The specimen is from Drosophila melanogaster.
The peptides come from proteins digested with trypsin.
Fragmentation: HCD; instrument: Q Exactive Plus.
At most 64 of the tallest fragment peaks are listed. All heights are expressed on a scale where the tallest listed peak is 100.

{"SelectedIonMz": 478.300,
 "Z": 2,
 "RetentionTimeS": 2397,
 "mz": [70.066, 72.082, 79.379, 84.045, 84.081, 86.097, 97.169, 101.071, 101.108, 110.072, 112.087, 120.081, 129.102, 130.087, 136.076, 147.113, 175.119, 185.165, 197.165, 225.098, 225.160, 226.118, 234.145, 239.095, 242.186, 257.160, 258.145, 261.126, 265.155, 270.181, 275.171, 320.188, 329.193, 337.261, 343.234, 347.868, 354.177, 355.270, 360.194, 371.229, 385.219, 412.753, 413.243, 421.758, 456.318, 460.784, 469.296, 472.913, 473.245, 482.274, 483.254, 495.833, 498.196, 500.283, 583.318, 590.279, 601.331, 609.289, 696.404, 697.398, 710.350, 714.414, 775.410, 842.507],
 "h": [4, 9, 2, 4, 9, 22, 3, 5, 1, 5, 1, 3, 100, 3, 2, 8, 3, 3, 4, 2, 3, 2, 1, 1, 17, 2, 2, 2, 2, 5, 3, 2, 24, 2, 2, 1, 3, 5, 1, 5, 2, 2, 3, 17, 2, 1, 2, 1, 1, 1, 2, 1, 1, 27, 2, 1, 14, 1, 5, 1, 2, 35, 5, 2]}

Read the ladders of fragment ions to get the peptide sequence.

The precursor is at m/z 478.300, its charge is 2+, and its neutral mass is 954.585 Da.

y ladder from the C-terminus, baseline water + proton = 19.018:
y1 147.113: +128.095 = K
y2 275.171: +128.058 = Q
y4 500.283: +225.112 = maybe P + Q; order not shown
y5 601.331: +101.048 = T
y6 714.414: +113.083 = L/I
y7 842.507: +128.093 = K
From the last y ion up to MH+: 113.09 = L/I

From a start of one proton (1.007), the b ions read from the N-terminal end:
b2 242.186: +241.179 = maybe K + L/I; order not shown
b3 355.270: +113.084 = L/I
b4 456.318: +101.048 = T

From these steps alone: LKLT[gap 225.112]QK. Each L may be isoleucine.

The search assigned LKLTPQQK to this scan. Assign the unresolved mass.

225.112: PQ, 225.111 by calculation
Whole peptide: calculated 954.586 Da, measured 954.585.

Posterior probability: 0.99
Explained peaks: 70.066 [Imm-P], 84.045 [Imm-Q-NH3], 84.081 [Imm-K-NH3], 86.097 [Imm-L/I], 101.071 [Imm-Q], 101.108 [Imm-K], 129.102 [y1-H2O+], 130.087 [y1-NH3+], 147.113 [y1+], 225.160 [b2-NH3+], 226.118 [PQ internal], 242.186 [b2+], 257.160 [y2-H2O+], 258.145 [y2-NH3+], 275.171 [y2+], 337.261 [b3-H2O+], 343.234 [KLT internal], 354.177 [PQQ internal], 355.270 [b3+], 385.219 [y3-H2O+], 412.753 [y7-H2O++], 413.243 [y7-NH3++], 421.758 [y7++], 456.318 [b4+], 469.296 [precursor-H2O++], 482.274 [y4-H2O+], 483.254 [y4-NH3+], 500.283 [y4+], 583.318 [y5-H2O+], 601.331 [y5+], 696.404 [y6-H2O+], 714.414 [y6+], 842.507 [y7+]